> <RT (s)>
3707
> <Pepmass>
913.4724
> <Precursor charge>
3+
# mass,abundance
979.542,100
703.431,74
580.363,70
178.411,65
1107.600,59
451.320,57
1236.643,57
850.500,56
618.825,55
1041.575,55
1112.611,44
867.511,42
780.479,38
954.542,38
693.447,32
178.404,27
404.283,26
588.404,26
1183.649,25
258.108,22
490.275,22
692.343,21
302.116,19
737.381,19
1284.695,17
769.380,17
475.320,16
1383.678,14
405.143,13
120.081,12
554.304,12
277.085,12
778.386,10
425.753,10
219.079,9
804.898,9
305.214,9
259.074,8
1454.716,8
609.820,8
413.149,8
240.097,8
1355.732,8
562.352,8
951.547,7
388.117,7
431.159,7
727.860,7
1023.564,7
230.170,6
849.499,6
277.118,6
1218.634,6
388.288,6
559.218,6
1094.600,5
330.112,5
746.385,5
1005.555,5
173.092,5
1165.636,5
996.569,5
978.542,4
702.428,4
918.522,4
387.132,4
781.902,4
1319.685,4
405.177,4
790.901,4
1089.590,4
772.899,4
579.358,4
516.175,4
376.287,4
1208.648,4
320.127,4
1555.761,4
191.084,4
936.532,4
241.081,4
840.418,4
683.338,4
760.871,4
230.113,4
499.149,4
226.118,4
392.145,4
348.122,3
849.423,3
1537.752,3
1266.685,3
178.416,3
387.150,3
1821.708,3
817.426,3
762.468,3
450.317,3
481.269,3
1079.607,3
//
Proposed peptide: (+304.21)-VALDFEQEM(+15.99)ATAASSSSLEK(+304.21) [99%]
Modifications: a TMTpro tag on the N-terminus, oxidation on M9 and a TMTpro tag on K20
Precursor error: -0.9 ppm
Intensity explained: 73%
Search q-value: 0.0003
Measured neutral mass: 2737.395 Da
Cleavage: one end was not made by the enzyme
Residues the ladder does not order: none
Ions assigned: [(451.320, "y1"), (580.363, "y2"), (693.447, "y3"), (780.479, "y4"), (867.511, "y5"), (954.542, "y6"), (1041.575, "y7"), (1112.611, "y8"), (1183.649, "y9"), (1284.695, "y10"), (1355.732, "y11"), (404.283, "b1"), (475.320, "b2"), (588.404, "b3"), (703.431, "b4"), (850.500, "b5"), (979.542, "b6"), (1107.600, "b7"), (1236.643, "b8"), (1383.678, "b9"), (1454.716, "b10"), (1555.761, "b11"), (562.352, "y2-18"), (762.468, "y4-18"), (849.499, "y5-18"), (936.532, "y6-18"), (1023.564, "y7-18"), (1094.600, "y8-18"), (1165.636, "y9-18"), (1266.685, "y10-18"), (1089.590, "b7-18"), (1218.634, "b8-18"), (1319.685, "b9-64"), (1537.752, "b11-18"), (376.287, "a1"), (951.547, "a6"), (1079.607, "a7"), (1208.648, "a8"), (173.092, "int(AT)"), (191.084, "int(M(+15.99)A-28)"), (219.079, "int(M(+15.99)A)"), (230.113, "int(AAS)"), (240.097, "int(EQ-18)"), (258.108, "int(EQ)"), (259.074, "int(EM(+15.99)-18)"), (277.085, "int(EM(+15.99))"), (277.118, "int(FE)"), (302.116, "int(M(+15.99)AT-18)"), (320.127, "int(M(+15.99)AT)"), (330.112, "int(EM(+15.99)A-18)"), (348.122, "int(EM(+15.99)A)"), (387.132, "int(QEM(+15.99)-18)"), (387.150, "int(EQE)"), (392.145, "int(DFE)"), (405.143, "int(QEM(+15.99))"), (405.177, "int(FEQ)"), (120.081, "imm. F"), (305.214, "cleaved tag")]

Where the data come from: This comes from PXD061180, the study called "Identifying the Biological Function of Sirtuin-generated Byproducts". organism=Homo sapiens. Sample conditions: strain: HCT116; material: cell lysate; extract: soluble fraction after 48-58 °C heat gradient; multiplexed treatments: water control, O-acetyl-ADP-ribose, ADP-ribose, nicotinamide, NAD, AMP (1 mM each). The proteins had been digested by trypsin. Tandem mass spectra were obtained on Orbitrap Fusion Lumos by means of HCD fragmentation.